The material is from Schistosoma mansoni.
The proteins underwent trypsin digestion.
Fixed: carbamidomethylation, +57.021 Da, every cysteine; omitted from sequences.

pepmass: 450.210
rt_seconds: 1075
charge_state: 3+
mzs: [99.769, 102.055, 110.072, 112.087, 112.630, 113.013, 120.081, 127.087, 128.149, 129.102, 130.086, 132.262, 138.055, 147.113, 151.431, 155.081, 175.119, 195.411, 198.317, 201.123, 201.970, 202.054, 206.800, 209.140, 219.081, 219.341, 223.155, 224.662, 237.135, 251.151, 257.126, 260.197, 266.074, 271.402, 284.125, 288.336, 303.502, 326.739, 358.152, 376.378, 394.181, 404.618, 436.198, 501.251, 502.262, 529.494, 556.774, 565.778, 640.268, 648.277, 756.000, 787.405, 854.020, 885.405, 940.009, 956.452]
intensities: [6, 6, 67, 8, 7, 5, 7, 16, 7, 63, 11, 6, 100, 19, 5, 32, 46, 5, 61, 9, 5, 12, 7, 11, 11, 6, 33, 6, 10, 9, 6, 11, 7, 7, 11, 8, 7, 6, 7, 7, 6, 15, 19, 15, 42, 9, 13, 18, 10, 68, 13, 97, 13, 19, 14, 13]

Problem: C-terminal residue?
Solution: R (arginine).

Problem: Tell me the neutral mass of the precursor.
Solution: The m/z less the proton mass (1.00728), all multiplied by 3, is 1347.608 Da.

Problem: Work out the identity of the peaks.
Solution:
  175.119 y1
  502.262 y4
  787.405 y6
  501.251 y8(2+)
  565.778 y9(2+)
  219.081 b2
  885.405 y7-NH3
  556.774 y9-H2O(2+)
  155.081 b2-CH4SO
  284.125 b3-CH4SO
  102.055 Imm-E
  112.087 Imm-R-NH3

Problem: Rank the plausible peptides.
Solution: {"AM[Oxidation]EVDERPTER": "99%"}

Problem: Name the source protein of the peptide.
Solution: 26S protease regulatory subunit 6a, putative (G4M0R9), residues 163 to 173; it is shared, with other genes numbering 2.

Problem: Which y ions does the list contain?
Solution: y1, y4, y6, y8 and y9.

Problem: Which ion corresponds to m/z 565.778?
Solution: Peak at m/z 565.778, assigned y9(2+): the last 9 residues (EVDERPTER), charge 2+.

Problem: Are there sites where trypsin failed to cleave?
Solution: Missed sites: 0.